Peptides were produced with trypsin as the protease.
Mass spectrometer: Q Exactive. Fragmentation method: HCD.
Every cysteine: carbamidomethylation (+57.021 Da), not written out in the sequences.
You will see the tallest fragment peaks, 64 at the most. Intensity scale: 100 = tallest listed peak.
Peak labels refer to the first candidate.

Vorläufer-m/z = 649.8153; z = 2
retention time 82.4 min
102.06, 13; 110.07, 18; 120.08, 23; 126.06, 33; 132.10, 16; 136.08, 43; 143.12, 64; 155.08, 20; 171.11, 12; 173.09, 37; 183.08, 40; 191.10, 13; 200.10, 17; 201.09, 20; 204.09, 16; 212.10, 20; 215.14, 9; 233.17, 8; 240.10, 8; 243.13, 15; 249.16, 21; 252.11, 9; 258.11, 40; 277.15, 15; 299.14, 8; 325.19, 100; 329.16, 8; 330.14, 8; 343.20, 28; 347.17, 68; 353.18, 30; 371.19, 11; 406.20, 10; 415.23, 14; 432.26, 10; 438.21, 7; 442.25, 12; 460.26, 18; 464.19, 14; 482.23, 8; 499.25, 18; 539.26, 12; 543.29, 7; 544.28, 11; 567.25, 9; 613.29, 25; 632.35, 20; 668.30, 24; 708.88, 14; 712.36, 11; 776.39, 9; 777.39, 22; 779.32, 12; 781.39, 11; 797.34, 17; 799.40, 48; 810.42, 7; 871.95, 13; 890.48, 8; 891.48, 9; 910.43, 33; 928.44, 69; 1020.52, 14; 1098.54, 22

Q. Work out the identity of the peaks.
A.
- 132.10: y1 +L
- 499.25: y4 +HTE
- 613.29: y5 +N
- 712.36: y6 +V
- 799.40: y7 +S
- 928.44: y8 +E
- 1098.54: y10 +GI
- 201.09: b2 +EA
- 258.11: b3 +G
- 371.19: b4 +I
- 243.13: y2-H2O
- 781.39: y7-H2O
- 910.43: y8-H2O
- 183.08: b2-H2O
- 240.10: b3-H2O
- 353.18: b4-H2O
- 482.23: b5-H2O
- 102.06: a1
- 173.09: a2
- 343.20: a4
- 438.21: int. SVNH
- 110.07: immonium H

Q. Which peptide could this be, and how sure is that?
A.
- EAGIESVNHTEL	confident, 99%

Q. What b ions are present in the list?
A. b2, b3 and b4.

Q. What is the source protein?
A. ATP-binding cassette sub-family C member 2 (Abcc2, Q8VI47), residues 1532 to 1543; it is shared, with other genes numbering 1.